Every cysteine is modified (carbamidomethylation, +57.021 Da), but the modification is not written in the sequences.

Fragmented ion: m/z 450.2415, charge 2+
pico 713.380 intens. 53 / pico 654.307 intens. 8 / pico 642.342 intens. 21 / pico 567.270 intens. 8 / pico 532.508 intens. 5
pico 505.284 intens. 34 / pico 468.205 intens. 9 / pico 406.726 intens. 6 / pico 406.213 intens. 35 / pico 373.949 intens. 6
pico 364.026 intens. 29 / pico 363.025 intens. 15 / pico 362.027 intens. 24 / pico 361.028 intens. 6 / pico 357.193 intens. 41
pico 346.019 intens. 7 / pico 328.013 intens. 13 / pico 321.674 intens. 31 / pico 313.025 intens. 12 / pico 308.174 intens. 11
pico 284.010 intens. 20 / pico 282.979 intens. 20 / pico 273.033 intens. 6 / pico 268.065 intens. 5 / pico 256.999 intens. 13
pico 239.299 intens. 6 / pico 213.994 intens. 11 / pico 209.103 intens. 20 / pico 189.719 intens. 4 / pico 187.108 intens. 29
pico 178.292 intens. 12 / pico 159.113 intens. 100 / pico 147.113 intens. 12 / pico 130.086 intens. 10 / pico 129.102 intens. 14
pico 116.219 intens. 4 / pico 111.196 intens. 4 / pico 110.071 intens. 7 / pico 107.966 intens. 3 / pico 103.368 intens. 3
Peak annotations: y1 = 147.11 | y3 = 406.21 | y4 = 505.28 | y5 = 642.34 | y5^2 = 321.67 | y6 = 713.38 | y6^2 = 357.19 | y7^2 = 406.73 | b2 = 187.11 | b6 = 654.31 | y1-H2O = 129.10 | y1-NH3 = 130.09 | a2 = 159.11 | internal AH = 209.10 | internal VAH = 308.17 | internal AHVC = 468.21 | imm. H = 110.07
Top candidate: SVAHVCVK
Match probability: 99%
Modified residues: only the fixed ones; Molecular formula: C38H66N12O11S; Calculated mass: 898.4695 Da; Precursor mass error: -1.1 ppm; Intensity explained: 65%; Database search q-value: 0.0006; Protein match: DNA-directed RNA polymerase I subunit RPA2 (POLR1B, Q9H9Y6); Position in protein: 1065-1072; Protein's organism: Homo sapiens; Neutral mass: 898.468 Da; Order not shown by the fragments: none

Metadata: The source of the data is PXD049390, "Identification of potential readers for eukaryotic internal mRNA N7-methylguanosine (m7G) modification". Material from Homo sapiens was analysed. Experimental condition: strain: HepG2; material: cell lysate; extract: biotinylated RNA probe streptavidin pull-down; fraction: gel band 02. Digestion enzyme: trypsin. Spectra from Orbitrap Fusion Lumos.